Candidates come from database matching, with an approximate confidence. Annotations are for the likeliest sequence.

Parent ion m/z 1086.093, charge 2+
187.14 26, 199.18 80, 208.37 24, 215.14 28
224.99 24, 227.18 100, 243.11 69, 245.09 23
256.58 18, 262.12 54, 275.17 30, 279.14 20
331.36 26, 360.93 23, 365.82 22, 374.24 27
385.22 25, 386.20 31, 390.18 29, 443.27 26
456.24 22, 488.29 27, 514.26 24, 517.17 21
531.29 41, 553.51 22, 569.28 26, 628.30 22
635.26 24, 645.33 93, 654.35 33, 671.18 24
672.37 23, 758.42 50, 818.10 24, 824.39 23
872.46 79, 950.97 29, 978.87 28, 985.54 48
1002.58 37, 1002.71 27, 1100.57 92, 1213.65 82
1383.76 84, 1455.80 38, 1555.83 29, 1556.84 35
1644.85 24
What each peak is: 227.18 b2, 645.33 y5, 1100.57 y9, 1383.76 y12, 1213.65 y10, 199.18 a2, 872.46 y7, 243.11 NQ internal, 262.12 FN internal, 758.42 y6, 985.54 y8, 531.29 y4, 386.20 y3-NH3, 275.17 y2, 390.18 FNQ internal, 374.24 b3, 488.29 b4, 385.22 y3-H2O, 514.26 y4-NH3, 628.30 y5-NH3, 456.24 IDLN internal
Top candidate: ILFNQTAGLIDLNLNQQQK (prob. 0.99)
Calculated mass: 2170.1746 Da; Matched intensity: 60%; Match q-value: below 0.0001; Protein match: Peptidase, M16 family (CT1548, Q8KC77); Protein's organism: Chlorobaculum tepidum; Observed mass: 2170.171 Da; Stretches of unproven order: Q5-A7, G8-L9, Q18-K19

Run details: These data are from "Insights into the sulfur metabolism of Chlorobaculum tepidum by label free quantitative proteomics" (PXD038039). The material is from Chlorobaculum tepidum TLS. Recorded for this sample: material: whole cell lysate; time: 20 hours post incubation. Proteolysis: trypsin. Fragmentation used: HCD.